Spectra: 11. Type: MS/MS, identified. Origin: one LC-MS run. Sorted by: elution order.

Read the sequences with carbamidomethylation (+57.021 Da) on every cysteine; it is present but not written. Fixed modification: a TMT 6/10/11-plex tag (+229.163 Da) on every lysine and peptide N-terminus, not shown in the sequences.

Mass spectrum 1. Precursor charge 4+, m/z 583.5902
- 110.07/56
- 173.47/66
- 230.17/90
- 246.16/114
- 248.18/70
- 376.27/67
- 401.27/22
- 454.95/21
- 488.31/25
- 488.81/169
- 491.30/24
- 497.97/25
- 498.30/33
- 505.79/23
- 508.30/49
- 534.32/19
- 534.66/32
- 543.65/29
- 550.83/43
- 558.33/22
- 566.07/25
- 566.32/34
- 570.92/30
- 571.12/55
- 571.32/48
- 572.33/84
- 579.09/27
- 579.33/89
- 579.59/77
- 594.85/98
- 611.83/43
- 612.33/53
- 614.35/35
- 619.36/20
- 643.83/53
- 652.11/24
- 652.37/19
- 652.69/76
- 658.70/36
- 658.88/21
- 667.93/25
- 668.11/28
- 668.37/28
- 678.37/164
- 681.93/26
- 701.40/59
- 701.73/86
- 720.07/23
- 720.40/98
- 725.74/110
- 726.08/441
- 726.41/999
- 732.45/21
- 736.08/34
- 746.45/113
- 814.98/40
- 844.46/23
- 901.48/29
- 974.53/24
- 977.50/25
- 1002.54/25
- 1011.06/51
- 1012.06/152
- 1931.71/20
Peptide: GKGQGEQPDKQDK (0.99)
Calculated mass: 2330.3365 Da; Observed mass: 2330.332 Da
Fragment annotation: 230.17 -> whole tag, 246.16 -> y2²⁺, 376.27 -> y1, 488.81 -> y4²⁺, 491.30 -> y2, 508.30 -> b6²⁺, 572.33 -> b7²⁺, 579.09 -> parent-H2O⁴⁺, 579.33 -> parent-NH3⁴⁺, 579.59 -> parent-NH3⁴⁺ isotope, 594.85 -> y6²⁺, 614.35 -> b11³⁺, 619.36 -> y3, 652.69 -> b12³⁺, 658.88 -> y7²⁺, 678.37 -> b9²⁺

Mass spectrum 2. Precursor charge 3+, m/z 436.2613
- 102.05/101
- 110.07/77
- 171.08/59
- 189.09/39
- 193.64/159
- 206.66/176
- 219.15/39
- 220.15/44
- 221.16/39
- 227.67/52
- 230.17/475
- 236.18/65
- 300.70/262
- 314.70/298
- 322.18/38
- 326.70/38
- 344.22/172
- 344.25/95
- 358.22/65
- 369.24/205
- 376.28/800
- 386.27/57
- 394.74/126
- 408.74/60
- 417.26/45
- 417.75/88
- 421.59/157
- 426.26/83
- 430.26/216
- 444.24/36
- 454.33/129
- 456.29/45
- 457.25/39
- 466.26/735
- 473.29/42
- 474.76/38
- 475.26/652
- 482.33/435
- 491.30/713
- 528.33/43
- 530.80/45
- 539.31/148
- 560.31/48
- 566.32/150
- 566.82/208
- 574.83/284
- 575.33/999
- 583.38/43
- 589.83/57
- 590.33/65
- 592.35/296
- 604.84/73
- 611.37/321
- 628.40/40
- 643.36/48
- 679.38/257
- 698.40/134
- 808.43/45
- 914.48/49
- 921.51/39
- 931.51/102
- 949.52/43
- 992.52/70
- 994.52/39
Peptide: RIESTDK (0.99)
Calculated mass: 1305.7658 Da; Observed mass: 1305.762 Da
Fragment annotation: 102.05 -> imm. E, 171.08 -> internal-ST-H2O, 189.09 -> internal-ST, 193.64 -> b1²⁺, 230.17 -> whole tag, 314.70 -> b3²⁺, 358.22 -> b4²⁺, 376.28 -> y1, 386.27 -> b1, 408.74 -> b5²⁺, 430.26 -> parent-H2O³⁺, 457.25 -> b6-H2O²⁺, 466.26 -> b6²⁺, 473.29 -> y2-H2O, 482.33 -> b2-NH3, 491.30 -> y2, 575.33 -> y3-NH3, 592.35 -> y3, 611.37 -> b3-NH3, 628.40 -> b3, 679.38 -> y4, 698.40 -> b4-NH3, 808.43 -> y5, 914.48 -> b6-NH3, 921.51 -> y6, 931.51 -> b6

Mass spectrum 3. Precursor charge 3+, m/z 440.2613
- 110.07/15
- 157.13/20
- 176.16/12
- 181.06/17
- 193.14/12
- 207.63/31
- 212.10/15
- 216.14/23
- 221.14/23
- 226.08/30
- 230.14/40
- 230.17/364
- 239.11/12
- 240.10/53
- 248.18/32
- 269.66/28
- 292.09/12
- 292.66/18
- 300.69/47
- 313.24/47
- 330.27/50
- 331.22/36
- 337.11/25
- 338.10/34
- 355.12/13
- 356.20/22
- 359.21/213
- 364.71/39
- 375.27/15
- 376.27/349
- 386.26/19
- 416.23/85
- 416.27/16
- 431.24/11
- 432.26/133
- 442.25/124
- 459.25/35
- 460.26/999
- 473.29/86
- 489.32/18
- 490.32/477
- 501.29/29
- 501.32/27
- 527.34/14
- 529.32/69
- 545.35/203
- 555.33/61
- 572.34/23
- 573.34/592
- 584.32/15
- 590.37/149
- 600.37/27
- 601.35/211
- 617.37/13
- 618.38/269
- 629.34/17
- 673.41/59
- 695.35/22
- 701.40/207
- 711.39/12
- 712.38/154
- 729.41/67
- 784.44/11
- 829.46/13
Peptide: ETLQQNK (0.99)
Calculated mass: 1317.7658 Da; Observed mass: 1317.762 Da
Fragment annotation: 230.17 -> whole tag, 331.22 -> a1, 359.21 -> b1, 376.27 -> y1, 432.26 -> a2, 442.25 -> b2-H2O, 460.26 -> b2, 473.29 -> y2-NH3, 490.32 -> y2, 545.35 -> a3, 555.33 -> b3-H2O, 573.34 -> b3, 600.37 -> y3-H2O, 601.35 -> y3-NH3, 618.38 -> y3, 673.41 -> a4, 701.40 -> b4, 729.41 -> y4-NH3, 829.46 -> b5

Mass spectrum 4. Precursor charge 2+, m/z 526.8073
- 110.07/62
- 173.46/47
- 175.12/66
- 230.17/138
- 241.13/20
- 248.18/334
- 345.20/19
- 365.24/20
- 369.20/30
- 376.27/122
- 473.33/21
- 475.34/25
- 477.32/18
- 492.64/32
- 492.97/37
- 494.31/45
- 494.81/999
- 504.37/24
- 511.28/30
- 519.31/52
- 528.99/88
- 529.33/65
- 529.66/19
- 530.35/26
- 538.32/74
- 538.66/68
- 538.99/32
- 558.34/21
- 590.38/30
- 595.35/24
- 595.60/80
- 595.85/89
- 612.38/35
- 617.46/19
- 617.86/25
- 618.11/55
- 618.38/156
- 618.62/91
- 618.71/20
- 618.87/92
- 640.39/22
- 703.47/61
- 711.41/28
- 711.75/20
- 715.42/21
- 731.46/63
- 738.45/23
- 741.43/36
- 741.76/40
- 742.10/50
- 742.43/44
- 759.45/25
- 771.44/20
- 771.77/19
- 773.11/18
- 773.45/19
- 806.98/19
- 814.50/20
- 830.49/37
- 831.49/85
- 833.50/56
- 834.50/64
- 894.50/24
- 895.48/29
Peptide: FAAVIM(+15.99)R (0.90)
Calculated mass: 1051.6051 Da; Observed mass: 1051.600 Da
Fragment annotation: 175.12 -> y1, 230.17 -> whole tag, 494.81 -> parent-CH4SO²⁺, 519.31 -> b3, 590.38 -> a4, 612.38 -> y6-CH4SO, 618.38 -> b4, 703.47 -> a5, 731.46 -> b5, 814.50 -> b6-CH4SO

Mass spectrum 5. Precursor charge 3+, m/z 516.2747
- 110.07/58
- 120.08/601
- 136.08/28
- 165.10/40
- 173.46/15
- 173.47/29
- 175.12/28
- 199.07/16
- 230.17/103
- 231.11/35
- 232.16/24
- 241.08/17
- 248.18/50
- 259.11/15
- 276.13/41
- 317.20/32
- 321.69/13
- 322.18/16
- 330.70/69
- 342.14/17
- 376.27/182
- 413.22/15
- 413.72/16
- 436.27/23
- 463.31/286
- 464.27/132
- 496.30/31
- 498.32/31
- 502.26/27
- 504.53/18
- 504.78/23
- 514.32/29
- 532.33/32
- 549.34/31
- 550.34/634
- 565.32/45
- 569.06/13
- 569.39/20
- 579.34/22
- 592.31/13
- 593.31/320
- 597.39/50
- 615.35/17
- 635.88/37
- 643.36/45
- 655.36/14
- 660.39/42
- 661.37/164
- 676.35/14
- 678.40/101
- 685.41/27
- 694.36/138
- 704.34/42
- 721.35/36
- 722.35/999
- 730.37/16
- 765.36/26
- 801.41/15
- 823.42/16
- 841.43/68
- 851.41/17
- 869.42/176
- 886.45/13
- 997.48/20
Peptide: SFEEFQSSK (0.99)
Calculated mass: 1545.8081 Da; Observed mass: 1545.802 Da
Fragment annotation: 120.08 -> imm. F, 230.17 -> whole tag, 232.16 -> y2²⁺, 276.13 -> internal-FQ, 317.20 -> b1, 330.70 -> y4-H2O²⁺, 376.27 -> y1, 436.27 -> a2, 463.31 -> y2, 464.27 -> b2, 532.33 -> y3-H2O, 550.34 -> y3, 565.32 -> a3, 593.31 -> b3, 660.39 -> y4-H2O, 661.37 -> y4-NH3, 678.40 -> y4, 694.36 -> a4, 704.34 -> b4-H2O, 722.35 -> b4, 841.43 -> a5, 851.41 -> b5-H2O, 869.42 -> b5, 997.48 -> b6

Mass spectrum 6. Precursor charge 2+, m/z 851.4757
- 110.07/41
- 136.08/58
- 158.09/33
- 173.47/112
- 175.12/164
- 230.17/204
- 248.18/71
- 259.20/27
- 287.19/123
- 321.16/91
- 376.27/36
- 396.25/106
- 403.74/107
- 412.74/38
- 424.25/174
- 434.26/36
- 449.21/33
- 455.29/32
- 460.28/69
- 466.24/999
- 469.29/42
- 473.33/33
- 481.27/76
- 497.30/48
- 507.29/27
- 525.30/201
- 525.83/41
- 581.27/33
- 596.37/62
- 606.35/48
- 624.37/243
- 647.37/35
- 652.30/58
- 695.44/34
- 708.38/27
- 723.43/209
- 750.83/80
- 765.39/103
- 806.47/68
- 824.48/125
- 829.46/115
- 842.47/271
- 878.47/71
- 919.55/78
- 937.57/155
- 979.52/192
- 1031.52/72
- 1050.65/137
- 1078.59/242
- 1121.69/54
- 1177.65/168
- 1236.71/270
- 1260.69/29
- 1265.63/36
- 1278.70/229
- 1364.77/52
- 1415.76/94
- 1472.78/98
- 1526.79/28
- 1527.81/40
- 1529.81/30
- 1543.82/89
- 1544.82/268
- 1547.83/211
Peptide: GHTVVTILADGAYR (0.99)
Calculated mass: 1700.9413 Da; Observed mass: 1700.937 Da
Fragment annotation: 110.07 -> imm. H, 136.08 -> imm. Y, 158.09 -> y1-NH3, 175.12 -> y1, 230.17 -> whole tag, 259.20 -> a1, 287.19 -> b1, 321.16 -> y2-NH3, 396.25 -> a2, 424.25 -> b2, 449.21 -> y4-NH3, 460.28 -> b7-H2O²⁺, 466.24 -> y4, 469.29 -> b7²⁺, 497.30 -> a3, 507.29 -> b3-H2O, 525.30 -> b3, 525.83 -> b8²⁺, 581.27 -> y5, 596.37 -> a4, 606.35 -> b4-H2O, 624.37 -> b4, 647.37 -> b11²⁺, 652.30 -> y6, 695.44 -> a5, 708.38 -> y13²⁺, 723.43 -> b5, 765.39 -> y7, 806.47 -> b6-H2O, 824.48 -> b6, 842.47 -> parent-H2O²⁺, 878.47 -> y8, 919.55 -> b7-H2O, 937.57 -> b7, 979.52 -> y9, 1050.65 -> b8, 1078.59 -> y10, 1121.69 -> b9, 1177.65 -> y11, 1236.71 -> b10, 1260.69 -> y12-H2O, 1278.70 -> y12, 1364.77 -> b12, 1415.76 -> y13

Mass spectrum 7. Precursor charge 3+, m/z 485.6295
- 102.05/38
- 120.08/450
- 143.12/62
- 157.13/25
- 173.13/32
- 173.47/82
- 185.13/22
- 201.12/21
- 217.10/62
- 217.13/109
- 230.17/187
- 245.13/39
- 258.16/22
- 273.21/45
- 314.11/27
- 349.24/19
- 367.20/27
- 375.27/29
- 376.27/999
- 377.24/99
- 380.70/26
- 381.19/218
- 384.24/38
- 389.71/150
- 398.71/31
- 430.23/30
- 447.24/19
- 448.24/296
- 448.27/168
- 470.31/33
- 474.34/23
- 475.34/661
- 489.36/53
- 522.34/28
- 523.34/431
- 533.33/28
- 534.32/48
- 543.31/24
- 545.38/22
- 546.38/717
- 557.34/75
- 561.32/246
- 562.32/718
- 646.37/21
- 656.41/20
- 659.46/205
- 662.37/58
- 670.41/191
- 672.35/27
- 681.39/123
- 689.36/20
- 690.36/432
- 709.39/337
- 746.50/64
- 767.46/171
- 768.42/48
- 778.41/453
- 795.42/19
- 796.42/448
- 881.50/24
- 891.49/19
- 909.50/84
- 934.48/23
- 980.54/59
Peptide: FANFSLAVK (0.99)
Calculated mass: 1453.8699 Da; Observed mass: 1453.867 Da
Fragment annotation: 120.08 -> imm. F, 157.13 -> internal-LA-CO, 173.13 -> internal-SL-CO, 185.13 -> internal-LA, 201.12 -> internal-SL, 230.17 -> whole tag, 349.24 -> a1, 376.27 -> y1, 377.24 -> b1, 448.27 -> b2, 475.34 -> y2, 534.32 -> a3, 546.38 -> y3, 562.32 -> b3, 659.46 -> y4, 681.39 -> a4, 709.39 -> b4, 746.50 -> y5, 768.42 -> a5, 778.41 -> b5-H2O, 796.42 -> b5, 881.50 -> a6, 891.49 -> b6-H2O, 909.50 -> b6, 980.54 -> b7

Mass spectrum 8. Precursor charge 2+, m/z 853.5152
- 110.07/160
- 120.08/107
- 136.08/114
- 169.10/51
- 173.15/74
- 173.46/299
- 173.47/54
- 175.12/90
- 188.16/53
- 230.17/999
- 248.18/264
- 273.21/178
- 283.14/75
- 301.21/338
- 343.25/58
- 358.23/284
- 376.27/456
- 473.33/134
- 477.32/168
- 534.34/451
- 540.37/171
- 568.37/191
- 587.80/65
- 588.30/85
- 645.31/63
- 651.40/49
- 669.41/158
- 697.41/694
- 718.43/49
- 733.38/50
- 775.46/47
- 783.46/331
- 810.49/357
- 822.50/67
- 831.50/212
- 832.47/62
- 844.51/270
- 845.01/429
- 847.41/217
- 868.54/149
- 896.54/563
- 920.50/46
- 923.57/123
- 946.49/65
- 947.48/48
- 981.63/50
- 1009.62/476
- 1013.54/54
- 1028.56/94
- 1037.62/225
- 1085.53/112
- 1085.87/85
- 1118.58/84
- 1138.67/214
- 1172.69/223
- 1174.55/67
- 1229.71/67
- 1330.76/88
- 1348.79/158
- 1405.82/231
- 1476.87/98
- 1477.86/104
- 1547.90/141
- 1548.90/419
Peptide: AGPLTNLIYGTK (0.99)
Calculated mass: 1705.0180 Da; Observed mass: 1705.016 Da
Fragment annotation: 136.08 -> imm. Y, 230.17 -> whole tag, 273.21 -> a1, 301.21 -> b1, 358.23 -> b2, 376.27 -> y1, 477.32 -> y2, 534.34 -> y3, 540.37 -> a4, 568.37 -> b4, 651.40 -> b5-H2O, 669.41 -> b5, 697.41 -> y4, 783.46 -> b6, 810.49 -> y5, 844.51 -> parent-H2O²⁺, 845.01 -> parent-NH3²⁺, 868.54 -> a7, 896.54 -> b7, 923.57 -> y6, 981.63 -> a8, 1009.62 -> b8, 1037.62 -> y7, 1138.67 -> y8, 1172.69 -> b9, 1229.71 -> b10, 1330.76 -> b11, 1348.79 -> y10, 1405.82 -> y11

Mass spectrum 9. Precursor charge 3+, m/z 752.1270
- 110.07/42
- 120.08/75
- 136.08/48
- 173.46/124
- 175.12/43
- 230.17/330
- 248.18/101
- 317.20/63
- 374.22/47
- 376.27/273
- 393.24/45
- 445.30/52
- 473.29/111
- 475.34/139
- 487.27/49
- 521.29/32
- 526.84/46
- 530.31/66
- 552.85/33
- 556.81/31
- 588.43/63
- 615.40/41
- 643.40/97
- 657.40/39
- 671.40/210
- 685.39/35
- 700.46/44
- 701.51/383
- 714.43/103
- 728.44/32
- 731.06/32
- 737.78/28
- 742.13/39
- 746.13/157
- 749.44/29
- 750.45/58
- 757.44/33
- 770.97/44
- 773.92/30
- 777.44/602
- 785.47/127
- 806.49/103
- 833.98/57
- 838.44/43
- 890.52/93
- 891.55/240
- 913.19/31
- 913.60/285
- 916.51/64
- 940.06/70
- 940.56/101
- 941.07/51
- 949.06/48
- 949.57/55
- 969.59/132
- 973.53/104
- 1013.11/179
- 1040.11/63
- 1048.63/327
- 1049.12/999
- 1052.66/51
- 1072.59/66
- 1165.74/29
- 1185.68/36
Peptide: SGVGIAAMGVLRPDLIVK (0.99)
Calculated mass: 2253.3648 Da; Observed mass: 2253.359 Da
Fragment annotation: 230.17 -> whole tag, 317.20 -> b1, 374.22 -> b2, 376.27 -> y1, 445.30 -> a3, 473.29 -> b3, 475.34 -> y2, 526.84 -> y7-NH3²⁺, 530.31 -> b4, 588.43 -> y3, 615.40 -> a5, 643.40 -> b5, 671.40 -> b12²⁺, 701.51 -> y4, 714.43 -> b6, 746.13 -> parent-H2O³⁺, 770.97 -> y12²⁺, 777.44 -> b14²⁺, 785.47 -> b7, 806.49 -> y13²⁺, 833.98 -> b15²⁺, 890.52 -> b16²⁺, 891.55 -> y15²⁺, 913.60 -> y6, 916.51 -> b8, 940.06 -> b17²⁺, 940.56 -> b17²⁺ isotope, 941.07 -> y16²⁺, 969.59 -> y17²⁺, 973.53 -> b9, 1052.66 -> y7-NH3, 1072.59 -> b10, 1165.74 -> y8-NH3, 1185.68 -> b11

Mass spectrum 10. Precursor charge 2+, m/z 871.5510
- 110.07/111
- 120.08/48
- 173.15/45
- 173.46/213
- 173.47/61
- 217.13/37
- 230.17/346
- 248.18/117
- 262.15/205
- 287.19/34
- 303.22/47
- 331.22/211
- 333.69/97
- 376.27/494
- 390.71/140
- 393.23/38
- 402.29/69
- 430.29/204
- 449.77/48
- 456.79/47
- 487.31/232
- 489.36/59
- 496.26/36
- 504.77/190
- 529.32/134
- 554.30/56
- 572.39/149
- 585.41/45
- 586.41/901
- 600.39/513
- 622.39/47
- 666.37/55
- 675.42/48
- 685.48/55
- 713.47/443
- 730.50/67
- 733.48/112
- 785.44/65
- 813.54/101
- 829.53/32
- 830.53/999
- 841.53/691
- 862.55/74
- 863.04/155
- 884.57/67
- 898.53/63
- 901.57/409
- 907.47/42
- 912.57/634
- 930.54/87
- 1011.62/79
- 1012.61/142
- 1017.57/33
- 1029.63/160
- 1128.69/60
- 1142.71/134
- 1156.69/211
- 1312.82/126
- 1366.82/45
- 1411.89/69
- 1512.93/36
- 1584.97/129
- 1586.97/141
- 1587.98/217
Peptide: TVGLLQAPFPIK (0.99)
Calculated mass: 1741.0908 Da; Observed mass: 1741.087 Da
Fragment annotation: 120.08 -> imm. F, 230.17 -> whole tag, 303.22 -> a1, 331.22 -> b1, 376.27 -> y1, 402.29 -> a2, 430.29 -> b2, 487.31 -> b3, 489.36 -> y2, 572.39 -> a4, 586.41 -> y3, 600.39 -> b4, 685.48 -> a5, 713.47 -> b5, 733.48 -> y4, 813.54 -> a6, 830.53 -> y5, 841.53 -> b6, 862.55 -> parent-H2O²⁺, 863.04 -> parent-NH3²⁺, 884.57 -> a7, 901.57 -> y6, 912.57 -> b7, 1012.61 -> y7-NH3, 1029.63 -> y7, 1128.69 -> a9, 1142.71 -> y8, 1156.69 -> b9, 1312.82 -> y10, 1366.82 -> b11, 1411.89 -> y11

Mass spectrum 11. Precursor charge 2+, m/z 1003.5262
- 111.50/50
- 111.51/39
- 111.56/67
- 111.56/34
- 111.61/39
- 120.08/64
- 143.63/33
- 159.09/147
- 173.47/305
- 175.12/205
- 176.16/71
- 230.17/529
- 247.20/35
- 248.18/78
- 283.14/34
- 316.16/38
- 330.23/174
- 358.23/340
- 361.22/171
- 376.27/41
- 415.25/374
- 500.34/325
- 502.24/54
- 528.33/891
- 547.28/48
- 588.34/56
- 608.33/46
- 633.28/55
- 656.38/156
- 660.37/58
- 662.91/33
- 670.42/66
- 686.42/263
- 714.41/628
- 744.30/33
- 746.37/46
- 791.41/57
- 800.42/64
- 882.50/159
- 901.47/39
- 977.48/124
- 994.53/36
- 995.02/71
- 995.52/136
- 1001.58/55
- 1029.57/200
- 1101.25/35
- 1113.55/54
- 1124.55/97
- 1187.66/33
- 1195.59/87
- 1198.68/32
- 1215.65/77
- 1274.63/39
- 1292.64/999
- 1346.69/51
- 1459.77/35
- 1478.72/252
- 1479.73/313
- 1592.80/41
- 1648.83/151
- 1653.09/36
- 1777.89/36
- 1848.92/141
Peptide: QGLWPAFWMLGESVR (0.99)
Calculated mass: 2005.0447 Da; Observed mass: 2005.038 Da
Fragment annotation: 120.08 -> imm. F, 159.09 -> imm. W, 175.12 -> y1, 230.17 -> whole tag, 316.16 -> internal-PAF, 330.23 -> a1, 358.23 -> b1, 361.22 -> y3, 415.25 -> b2, 500.34 -> a3, 502.24 -> internal-WPAF, 528.33 -> b3, 547.28 -> y5, 633.28 -> internal-PAFWM, 660.37 -> y6, 686.42 -> a4, 714.41 -> b4, 791.41 -> y7, 882.50 -> b6, 977.48 -> y8, 994.53 -> parent-H2O²⁺, 995.02 -> parent-NH3²⁺, 995.52 -> parent-NH3²⁺ isotope, 1001.58 -> a7, 1029.57 -> b7, 1124.55 -> y9, 1187.66 -> a8, 1195.59 -> y10, 1215.65 -> b8, 1274.63 -> y11-H2O, 1292.64 -> y11, 1346.69 -> b9, 1459.77 -> b10, 1478.72 -> y12, 1479.73 -> y12 isotope, 1648.83 -> y14

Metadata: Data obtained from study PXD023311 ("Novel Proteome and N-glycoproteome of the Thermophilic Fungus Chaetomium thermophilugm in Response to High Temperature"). Organism of origin: Thermochaetoides thermophila. Sample conditions: strain: CGMCC 3.17990; material: mycelium; medium: CCM medium; time: 3 days growth; temperature: 30, 50 and 55 °C mixed in one TMT set; fraction: 16. The peptides result from digestion with trypsin. Setup: Q Exactive Plus, HCD.